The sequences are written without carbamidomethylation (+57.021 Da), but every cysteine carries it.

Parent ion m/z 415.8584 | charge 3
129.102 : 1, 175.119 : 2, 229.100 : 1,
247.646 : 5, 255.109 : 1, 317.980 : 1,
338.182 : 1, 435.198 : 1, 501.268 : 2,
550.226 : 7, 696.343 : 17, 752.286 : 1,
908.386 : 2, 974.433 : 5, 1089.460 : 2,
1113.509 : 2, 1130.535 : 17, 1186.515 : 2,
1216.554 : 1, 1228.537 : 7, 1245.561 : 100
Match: DRYDSDRYR, 0.99
Formula: C51H76N18O19; Explained intensity: 89%; Protein match: Eukaryotic translation initiation factor 4B (EIF4B, P23588); Position in protein: 226-234; Protein's organism: Homo sapiens
Fragment annotation: 175.119: y1; 247.646: y3^2; 255.109: b2-NH3; 338.182: y2; 435.198: b3; 550.226: b4; 696.343: y5; 752.286: b6; 908.386: b7; 974.433: y7; 1113.509: y8-NH3; 1130.535: y8; 1245.561: prec

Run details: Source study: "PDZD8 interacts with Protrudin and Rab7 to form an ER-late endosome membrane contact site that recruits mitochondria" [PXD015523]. The sample originates from Homo sapiens. Sample conditions: strain: HCT116; material: cells; treatment: DSP crosslinking; extract: immunoprecipitation, on-bead tryptic digest. The digestion used trypsin. Data were collected on Q Exactive Plus. These are deconvoluted peaks, so an ion of higher charge, the precursor included, can appear at its 1+ m/z.